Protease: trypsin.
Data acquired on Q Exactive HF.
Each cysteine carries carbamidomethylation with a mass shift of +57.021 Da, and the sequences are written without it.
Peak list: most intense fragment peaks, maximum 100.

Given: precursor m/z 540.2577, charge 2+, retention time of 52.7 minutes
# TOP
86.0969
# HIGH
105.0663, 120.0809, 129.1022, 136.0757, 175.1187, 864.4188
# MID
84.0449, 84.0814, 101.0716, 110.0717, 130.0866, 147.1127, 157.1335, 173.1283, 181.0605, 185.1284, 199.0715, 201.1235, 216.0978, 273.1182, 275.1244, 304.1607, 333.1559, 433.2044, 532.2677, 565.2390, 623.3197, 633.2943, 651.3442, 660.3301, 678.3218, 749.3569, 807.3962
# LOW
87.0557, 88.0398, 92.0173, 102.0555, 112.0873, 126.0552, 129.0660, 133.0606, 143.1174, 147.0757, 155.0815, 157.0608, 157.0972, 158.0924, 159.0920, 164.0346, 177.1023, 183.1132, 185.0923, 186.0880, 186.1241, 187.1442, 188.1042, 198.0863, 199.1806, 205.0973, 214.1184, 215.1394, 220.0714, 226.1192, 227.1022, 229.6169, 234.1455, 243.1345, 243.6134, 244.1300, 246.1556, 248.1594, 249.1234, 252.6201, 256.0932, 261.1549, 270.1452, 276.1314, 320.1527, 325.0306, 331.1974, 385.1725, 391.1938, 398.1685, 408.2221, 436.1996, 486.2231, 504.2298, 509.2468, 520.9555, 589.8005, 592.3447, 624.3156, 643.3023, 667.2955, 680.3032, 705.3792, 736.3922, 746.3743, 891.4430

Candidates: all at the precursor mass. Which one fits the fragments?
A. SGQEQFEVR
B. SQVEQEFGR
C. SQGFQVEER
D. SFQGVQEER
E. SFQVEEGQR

Best fit: C
The b and y ions that match come to 3 for A, 3 for B, 9 for C, 4 for D and 1 for E.

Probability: 0.99
Assignments: imm E-H2O at 84.0449; imm Q at 101.0716; imm E at 102.0555; imm R-NH3 at 112.0873; imm F at 120.0809; y1-NH3+ at 158.0924; y1+ at 175.1187; a2+ at 188.1042; b2-H2O+ at 198.0863; b2-NH3+ at 199.0715; b2+ at 216.0978; b3-NH3+ at 256.0932; b3+ at 273.1182; y2+ at 304.1607; internal-QGF at 333.1559; y3+ at 433.2044; y4+ at 532.2677; y5-NH3+ at 643.3023; y5+ at 660.3301; y6+ at 807.3962; y7+ at 864.4188